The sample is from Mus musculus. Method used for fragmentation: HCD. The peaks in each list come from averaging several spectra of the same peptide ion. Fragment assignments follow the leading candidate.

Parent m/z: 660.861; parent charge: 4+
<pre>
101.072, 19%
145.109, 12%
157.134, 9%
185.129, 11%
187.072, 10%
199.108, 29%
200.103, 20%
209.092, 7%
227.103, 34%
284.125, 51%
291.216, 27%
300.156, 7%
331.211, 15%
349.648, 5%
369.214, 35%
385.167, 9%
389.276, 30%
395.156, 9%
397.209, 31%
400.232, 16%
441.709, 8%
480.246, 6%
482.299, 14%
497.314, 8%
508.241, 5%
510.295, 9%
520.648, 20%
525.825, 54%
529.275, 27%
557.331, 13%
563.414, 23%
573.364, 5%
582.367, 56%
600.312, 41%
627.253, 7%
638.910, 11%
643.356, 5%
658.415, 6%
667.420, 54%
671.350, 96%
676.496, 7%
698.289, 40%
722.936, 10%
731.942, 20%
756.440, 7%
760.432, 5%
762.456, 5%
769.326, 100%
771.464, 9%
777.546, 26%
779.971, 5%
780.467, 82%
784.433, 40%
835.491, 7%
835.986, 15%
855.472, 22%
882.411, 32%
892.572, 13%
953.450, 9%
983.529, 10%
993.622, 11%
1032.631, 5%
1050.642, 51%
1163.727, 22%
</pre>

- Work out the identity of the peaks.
  y1 +K[iTRAQ4plex]	291.216
y2 +K[iTRAQ4plex]	563.414
y3 +L	676.496
y4 +T	777.546
y4²⁺	389.276
y5 +D	892.572
y6 +T	993.622
y6²⁺	497.314
y7 +G	1050.642
y7²⁺	525.825
y8 +L	1163.727
y8²⁺	582.367
y9²⁺ +L	638.910
y10²⁺ +G	667.420
y11²⁺ +E	731.942
y12²⁺ +P	780.467
y12³⁺	520.648
b2 +[iTRAQ4plex]-SV	331.211
b4 +S[Phospho]E	627.253
b5 +A	698.289
b6 +A	769.326
b7 +L	882.411
b8 +A	953.450
y7-H2O	1032.631
y8-H2O²⁺	573.364
y10-H2O²⁺	658.415
y11-H2O²⁺	722.936
y12-H2O²⁺	771.464
y13-H2O²⁺	835.491
y13-NH3²⁺	835.986
b3-H3PO4	400.232
b4-H3PO4	529.275
b5-H3PO4	600.312
b6-H3PO4	671.350
b7-H3PO4	784.433
b8-H3PO4	855.472
b9-H3PO4	983.529
internal-AL-CO	157.134
internal-AL	185.129
internal-EG	187.072
internal-PE-CO	199.108
internal-AQ	200.103
internal-PE-H2O	209.092
internal-PE	227.103
internal-PEG	284.125
internal-EGL	300.156
internal-PEGL	397.209
internal-PEGLL	510.295
imm(Q)	101.072
intact tag	145.109

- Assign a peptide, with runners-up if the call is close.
  1. [iTRAQ4plex]-SVS[Phospho]EAALAQPEGLLGTDTLK[iTRAQ4plex]K[iTRAQ4plex] - strong

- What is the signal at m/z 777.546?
  You are looking at y4 at m/z 777.546, which corresponds to the last 4 residues (TLKK), charge 1+.

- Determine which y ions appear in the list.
  y1, y2, y3, y4, y5, y6, y7, y8, y9, y10, y11 and y12.